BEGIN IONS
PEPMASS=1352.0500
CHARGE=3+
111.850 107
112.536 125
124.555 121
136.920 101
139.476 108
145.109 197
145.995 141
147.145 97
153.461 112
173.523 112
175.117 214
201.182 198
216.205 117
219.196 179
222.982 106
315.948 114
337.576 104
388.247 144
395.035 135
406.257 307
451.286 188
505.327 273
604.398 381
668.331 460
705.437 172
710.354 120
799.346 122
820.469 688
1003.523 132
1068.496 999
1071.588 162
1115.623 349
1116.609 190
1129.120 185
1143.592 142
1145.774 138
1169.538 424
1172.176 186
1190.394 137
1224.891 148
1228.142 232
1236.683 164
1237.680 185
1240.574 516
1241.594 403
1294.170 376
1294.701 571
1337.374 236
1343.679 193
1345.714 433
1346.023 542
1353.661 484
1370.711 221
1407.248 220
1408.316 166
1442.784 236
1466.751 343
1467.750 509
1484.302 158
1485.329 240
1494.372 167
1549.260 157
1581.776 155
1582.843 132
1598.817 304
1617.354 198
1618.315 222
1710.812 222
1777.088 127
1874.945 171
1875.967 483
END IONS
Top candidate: (+304.21)-TVVTDHNAIDLDQAK(+304.21)IEDLLATPSTDTFSSAR at M+1
Chance of being right: 99%
Formula: C161[13C]14H286N46[15N]2O61 | Theoretical neutral mass: 4052.1163 Da | Intensity explained: 58% | Organism: Phaeodactylum tricornutum | Observed mass: 4053.128 Da (M+1 peak) | Order taken from the database: H6-N7, A8-D10, L11-D12, Q13-K15, P23-D26, T27-A31
Annotation:
y10	1068.496
b5	820.469
precursor-NH3+++	1346.023
y12	1240.574
y14 isotope	1467.750
y13	1353.661
y6	668.331
precursor-H2O+++	1345.714
y11	1169.538
b3	604.398
b18++	1294.170
b15++	1115.623
y14	1466.751
b1	406.257
b12	1598.817
b2	505.327
b21++	1442.784
y20++	1228.142
y16	1710.812
b10	1370.711
y1	175.117
y27++	1617.354
b16++	1172.176
b9-H2O	1237.680
b4	705.437
b17++	1236.683
b7	1071.588
b22-H2O++	1484.302
y15	1581.776

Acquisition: The sample was taken from Phaeodactylum tricornutum. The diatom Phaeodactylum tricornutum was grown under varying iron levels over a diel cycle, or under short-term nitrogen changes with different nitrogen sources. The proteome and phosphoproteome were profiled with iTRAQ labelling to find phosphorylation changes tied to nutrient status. Experimental condition: material: cells. Proteins were cut into peptides with trypsin. The spectra were recorded on LTQ Orbitrap Velos.